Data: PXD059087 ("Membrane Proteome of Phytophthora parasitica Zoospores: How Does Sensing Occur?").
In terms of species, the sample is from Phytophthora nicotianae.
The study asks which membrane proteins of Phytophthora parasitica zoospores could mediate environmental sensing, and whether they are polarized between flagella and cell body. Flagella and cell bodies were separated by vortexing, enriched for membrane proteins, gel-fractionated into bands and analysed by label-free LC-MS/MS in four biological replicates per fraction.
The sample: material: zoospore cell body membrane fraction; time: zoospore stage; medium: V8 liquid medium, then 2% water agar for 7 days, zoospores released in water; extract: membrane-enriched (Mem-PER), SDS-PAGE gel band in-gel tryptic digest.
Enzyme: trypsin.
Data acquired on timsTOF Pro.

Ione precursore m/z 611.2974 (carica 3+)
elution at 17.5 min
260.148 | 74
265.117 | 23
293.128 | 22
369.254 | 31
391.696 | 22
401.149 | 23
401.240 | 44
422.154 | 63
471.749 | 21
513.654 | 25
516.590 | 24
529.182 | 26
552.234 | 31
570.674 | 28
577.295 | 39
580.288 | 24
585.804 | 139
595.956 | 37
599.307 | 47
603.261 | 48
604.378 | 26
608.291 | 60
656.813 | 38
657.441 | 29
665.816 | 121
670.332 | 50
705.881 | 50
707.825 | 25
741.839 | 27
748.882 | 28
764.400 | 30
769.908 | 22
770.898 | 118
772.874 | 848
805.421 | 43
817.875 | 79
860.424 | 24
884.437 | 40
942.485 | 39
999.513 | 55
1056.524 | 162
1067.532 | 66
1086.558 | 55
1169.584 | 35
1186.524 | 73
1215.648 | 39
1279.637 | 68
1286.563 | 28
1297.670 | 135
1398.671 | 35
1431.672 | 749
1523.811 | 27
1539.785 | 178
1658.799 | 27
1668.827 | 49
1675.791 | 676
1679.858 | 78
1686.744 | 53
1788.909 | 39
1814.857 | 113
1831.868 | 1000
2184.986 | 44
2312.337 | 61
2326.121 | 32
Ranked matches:
#1 YEELQITAGR(cit)HGDSVR, probability 35%
#2 none of these, probability 65%
Precursor neutral mass: 1830.870 Da
Matched peaks:
m/z 265.12: a2
m/z 422.15: b3
m/z 670.33: y6
m/z 705.88: y13++
m/z 884.44: y8
m/z 1056.52: y10
m/z 1169.58: y11
m/z 1279.64: y12-H2O
m/z 1297.67: y12
m/z 1539.79: y14
m/z 1668.83: y15